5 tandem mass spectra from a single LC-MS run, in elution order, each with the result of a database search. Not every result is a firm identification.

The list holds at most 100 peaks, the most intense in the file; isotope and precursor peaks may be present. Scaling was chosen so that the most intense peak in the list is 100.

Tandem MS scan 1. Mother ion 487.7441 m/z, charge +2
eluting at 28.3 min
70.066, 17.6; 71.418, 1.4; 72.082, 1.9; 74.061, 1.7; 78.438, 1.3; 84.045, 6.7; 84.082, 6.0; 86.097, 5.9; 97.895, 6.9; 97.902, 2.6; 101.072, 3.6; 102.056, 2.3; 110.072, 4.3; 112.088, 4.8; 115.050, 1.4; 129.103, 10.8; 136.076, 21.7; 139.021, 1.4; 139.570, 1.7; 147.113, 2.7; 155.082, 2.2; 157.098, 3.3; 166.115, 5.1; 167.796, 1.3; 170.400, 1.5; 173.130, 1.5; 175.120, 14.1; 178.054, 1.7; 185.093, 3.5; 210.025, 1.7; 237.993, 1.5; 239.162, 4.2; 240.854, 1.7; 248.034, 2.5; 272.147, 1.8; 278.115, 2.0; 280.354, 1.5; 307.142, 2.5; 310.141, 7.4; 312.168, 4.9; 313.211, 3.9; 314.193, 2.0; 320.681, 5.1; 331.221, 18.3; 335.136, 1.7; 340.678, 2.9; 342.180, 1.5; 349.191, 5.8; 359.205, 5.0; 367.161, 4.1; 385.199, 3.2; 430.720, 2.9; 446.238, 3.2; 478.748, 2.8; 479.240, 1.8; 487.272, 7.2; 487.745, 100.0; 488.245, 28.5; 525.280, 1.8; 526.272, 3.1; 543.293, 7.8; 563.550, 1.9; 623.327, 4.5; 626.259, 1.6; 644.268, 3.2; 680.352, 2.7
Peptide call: GGYGPPDRR [99%]
Bonds covered: 5 of 8
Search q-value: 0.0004
Order not fixed by the main ion series: P5-D7
Fragment ions:
ion	m/z
imm. P	70.066
imm. R-17	112.088
b2	115.050
imm. Y	136.076
internal-GP	155.082
y1	175.120
b3	278.115
a4	307.142
internal-PPD	310.141
y5-17^2	312.168
y2-18	313.211
y2-17	314.193
y5^2	320.681
y2	331.221
b4	335.136
y6-17^2	340.678
y6^2	349.191
internal-GPPD	367.161
y7^2	430.720
p^2	487.745
p^2 iso1	488.245
y4-17	526.272
y5-17	623.327
b7-18	626.259
b7	644.268
y6-17	680.352

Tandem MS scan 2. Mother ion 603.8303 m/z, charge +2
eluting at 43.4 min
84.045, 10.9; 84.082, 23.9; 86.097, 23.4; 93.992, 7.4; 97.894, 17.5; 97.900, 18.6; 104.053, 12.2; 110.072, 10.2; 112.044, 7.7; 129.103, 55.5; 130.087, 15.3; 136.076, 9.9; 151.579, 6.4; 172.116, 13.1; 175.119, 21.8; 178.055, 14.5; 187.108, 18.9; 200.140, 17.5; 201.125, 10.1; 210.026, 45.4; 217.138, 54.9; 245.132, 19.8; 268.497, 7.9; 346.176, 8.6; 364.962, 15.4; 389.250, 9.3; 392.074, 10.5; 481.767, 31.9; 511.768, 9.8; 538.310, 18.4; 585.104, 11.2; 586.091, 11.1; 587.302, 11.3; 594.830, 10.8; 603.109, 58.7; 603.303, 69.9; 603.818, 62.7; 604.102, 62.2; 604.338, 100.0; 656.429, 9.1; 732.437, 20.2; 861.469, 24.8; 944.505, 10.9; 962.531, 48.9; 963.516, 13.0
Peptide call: MLTETNKTLR [99%]
Bonds covered: 6 of 9
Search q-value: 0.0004
Order not fixed by the main ion series: T5-K7, T8-L9
Fragment ions:
ion	m/z
imm. E-18	84.045
imm. K-17	84.082
imm. L/I	86.097
imm. M	104.053
y1	175.119
a2	217.138
b2	245.132
b3	346.176
y3	389.250
y8^2	481.767
y9^2	538.310
p-18^2	594.830
y6	732.437
y8	962.531

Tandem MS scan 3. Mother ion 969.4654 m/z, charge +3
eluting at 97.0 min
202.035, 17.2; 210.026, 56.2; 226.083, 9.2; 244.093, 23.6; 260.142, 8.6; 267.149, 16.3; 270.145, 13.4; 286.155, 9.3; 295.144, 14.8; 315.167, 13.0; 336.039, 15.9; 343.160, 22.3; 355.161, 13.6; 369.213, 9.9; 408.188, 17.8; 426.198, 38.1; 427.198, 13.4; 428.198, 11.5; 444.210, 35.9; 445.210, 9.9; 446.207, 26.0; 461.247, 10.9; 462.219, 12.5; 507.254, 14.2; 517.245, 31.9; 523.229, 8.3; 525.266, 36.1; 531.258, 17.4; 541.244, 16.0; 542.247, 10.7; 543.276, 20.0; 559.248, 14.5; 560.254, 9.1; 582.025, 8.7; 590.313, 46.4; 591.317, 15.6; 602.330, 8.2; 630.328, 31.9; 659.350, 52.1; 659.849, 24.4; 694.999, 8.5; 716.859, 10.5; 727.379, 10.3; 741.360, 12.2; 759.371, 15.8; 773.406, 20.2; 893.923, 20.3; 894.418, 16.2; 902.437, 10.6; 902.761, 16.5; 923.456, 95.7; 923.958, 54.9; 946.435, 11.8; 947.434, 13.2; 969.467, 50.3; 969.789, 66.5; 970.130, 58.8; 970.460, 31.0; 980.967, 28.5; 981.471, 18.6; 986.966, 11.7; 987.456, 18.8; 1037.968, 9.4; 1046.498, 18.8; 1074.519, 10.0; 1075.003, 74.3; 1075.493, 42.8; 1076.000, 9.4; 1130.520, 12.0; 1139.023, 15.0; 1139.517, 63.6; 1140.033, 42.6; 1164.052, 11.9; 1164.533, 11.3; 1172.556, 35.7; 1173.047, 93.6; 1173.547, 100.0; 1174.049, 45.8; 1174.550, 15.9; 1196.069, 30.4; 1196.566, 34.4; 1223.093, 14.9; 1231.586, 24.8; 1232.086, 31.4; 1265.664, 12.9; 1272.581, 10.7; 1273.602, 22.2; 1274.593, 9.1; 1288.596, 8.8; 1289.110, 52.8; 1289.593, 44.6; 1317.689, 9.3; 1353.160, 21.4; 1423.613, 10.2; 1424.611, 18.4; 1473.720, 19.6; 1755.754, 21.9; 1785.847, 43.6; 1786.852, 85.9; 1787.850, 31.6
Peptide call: AMKDAIEGMNGQDLDGRSITVNEAQSR [90%]
Bonds covered: 11 of 26
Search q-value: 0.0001
Order not fixed by the main ion series: A1-K3, G8-M9, G11-D13, G16-E23, A24-R27
Fragment ions:
ion	m/z
internal-KDA	315.167
internal-VNE	343.160
y8-17^2	444.210
b4	446.207
y4	461.247
b5	517.245
a6	602.330
b6	630.328
y12^2	659.350
y12^2 iso1	659.849
y13^2	716.859
b7-18	741.360
b7	759.371
y14^2	773.406
y17^2	923.456
y17^2 iso1	923.958
b9	947.434
p^3	969.467
y20^2	1074.519
y21-17^2	1130.520
y21^2	1139.023
y24^2	1288.596
y12	1317.689

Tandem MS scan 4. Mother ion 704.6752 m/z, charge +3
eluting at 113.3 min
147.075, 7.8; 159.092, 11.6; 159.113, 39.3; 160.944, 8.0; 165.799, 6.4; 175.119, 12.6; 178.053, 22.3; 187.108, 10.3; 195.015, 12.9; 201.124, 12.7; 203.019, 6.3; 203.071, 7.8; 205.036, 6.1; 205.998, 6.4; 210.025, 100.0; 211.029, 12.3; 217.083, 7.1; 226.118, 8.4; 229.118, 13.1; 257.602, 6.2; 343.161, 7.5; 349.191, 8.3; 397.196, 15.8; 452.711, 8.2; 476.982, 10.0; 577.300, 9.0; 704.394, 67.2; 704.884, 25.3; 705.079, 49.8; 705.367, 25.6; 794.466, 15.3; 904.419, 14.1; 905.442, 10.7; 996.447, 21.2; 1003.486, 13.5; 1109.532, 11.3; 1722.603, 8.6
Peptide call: SSDFKNPQVLNSSMLDAMK [90%]
Bonds covered: 5 of 18
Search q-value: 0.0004
Order not fixed by the main ion series: S1-Q8, N11-M14, L15-D16, A17-K19
Fragment ions:
ion	m/z
a2	147.075
y3	349.191
b8^2	452.711
y5	577.300
b8	904.419
y9	996.447
b9	1003.486
y10	1109.532

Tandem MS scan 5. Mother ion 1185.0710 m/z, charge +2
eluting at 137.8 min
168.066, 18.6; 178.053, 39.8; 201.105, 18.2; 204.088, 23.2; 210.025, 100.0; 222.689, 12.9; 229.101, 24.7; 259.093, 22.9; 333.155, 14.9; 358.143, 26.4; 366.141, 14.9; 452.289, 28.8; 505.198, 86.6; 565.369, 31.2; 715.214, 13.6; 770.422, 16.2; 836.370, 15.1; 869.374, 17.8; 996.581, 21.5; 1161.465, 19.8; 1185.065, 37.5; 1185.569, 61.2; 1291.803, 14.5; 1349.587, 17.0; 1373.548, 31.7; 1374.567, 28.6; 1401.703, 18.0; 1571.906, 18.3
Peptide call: FGQVPAGLIIPDPATNDSAPMEE [60%]
Fragment ions:
ion	m/z
y2-18	259.093
b3	333.155
internal-PME	358.143
y4	505.198
internal-PAGLII	565.369
b8	770.422
b10	996.581
y11	1161.465
p^2	1185.065
p^2 iso1	1185.569
y13	1373.548

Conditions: The sample originates from Arabidopsis thaliana. Co-immunoprecipitation with tagged NEXT complex subunits (ZCCHC8A, ZCCHC8B, RBM7) and SERRATE from Arabidopsis flowers was used to identify interaction partners, compared with control IPs in wild-type Col-0. The study tests whether SERRATE recruits the nuclear exosome targeting complex to degrade primary miRNA precursors. Protease for the digest: trypsin. Measured on Q Exactive.